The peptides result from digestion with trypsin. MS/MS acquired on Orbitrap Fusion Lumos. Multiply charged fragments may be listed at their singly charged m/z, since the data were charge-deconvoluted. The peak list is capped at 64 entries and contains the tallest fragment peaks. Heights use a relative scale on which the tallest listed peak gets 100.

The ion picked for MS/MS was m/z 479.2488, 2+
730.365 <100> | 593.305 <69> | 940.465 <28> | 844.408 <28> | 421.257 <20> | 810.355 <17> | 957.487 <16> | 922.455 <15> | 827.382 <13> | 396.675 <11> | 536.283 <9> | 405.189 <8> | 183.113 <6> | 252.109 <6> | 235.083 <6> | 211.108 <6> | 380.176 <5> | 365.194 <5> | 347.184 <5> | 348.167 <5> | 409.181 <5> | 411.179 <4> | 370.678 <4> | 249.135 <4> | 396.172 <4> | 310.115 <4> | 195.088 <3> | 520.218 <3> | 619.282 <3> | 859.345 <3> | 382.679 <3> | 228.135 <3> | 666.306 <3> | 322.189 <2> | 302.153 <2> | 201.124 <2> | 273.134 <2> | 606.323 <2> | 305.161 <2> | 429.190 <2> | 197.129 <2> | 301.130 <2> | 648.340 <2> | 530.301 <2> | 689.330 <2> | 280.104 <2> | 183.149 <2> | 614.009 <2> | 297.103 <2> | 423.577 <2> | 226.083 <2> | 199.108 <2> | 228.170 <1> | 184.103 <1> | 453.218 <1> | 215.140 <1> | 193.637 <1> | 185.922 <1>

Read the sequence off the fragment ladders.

The neutral mass of the precursor (m/z 479.2488, 2+) is 956.483 Da.

y series read C-terminus first; origin at water plus a proton (19.018):
y2 322.189: +303.171 = a gap (could be F + R, in either order)
y3 421.257: +99.068 = V
y4 536.283: +115.026 = D
y5 593.305: +57.022 = G
y6 730.365: +137.060 = H
y7 844.408: +114.043 = N
Remaining mass between the last y ion and MH+: 113.08 = L/I

Stepping through the b ions from the N-terminus, beginning from a proton (1.007):
b2 228.135: +227.128 = a gap (could be A + R, or L/I + N, or Q + V, in either order)
b3 365.194: +137.059 = H

Together the steps give LNHGDV[gap 303.171], with each open stretch written as its mass. L = Leu or Ile.

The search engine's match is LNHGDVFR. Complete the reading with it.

The gap of 303.171 is FR, calculated 303.170.
Total: 956.483 Da calculated, 956.483 Da from the precursor.

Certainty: 99%
Assignments:
322.189  y2
421.257  y3
536.283  y4
593.305  y5
730.365  y6
844.408  y7
228.135  b2
365.194  b3
305.161  y2-NH3
827.382  y7-NH3
211.108  b2-NH3
347.184  b3-H2O
348.167  b3-NH3
405.189  b4-NH3
520.218  b5-NH3
619.282  b6-NH3
957.487  prec
195.088  int. HG
252.109  int. NH
310.115  int. HGD
409.181  int. HGDV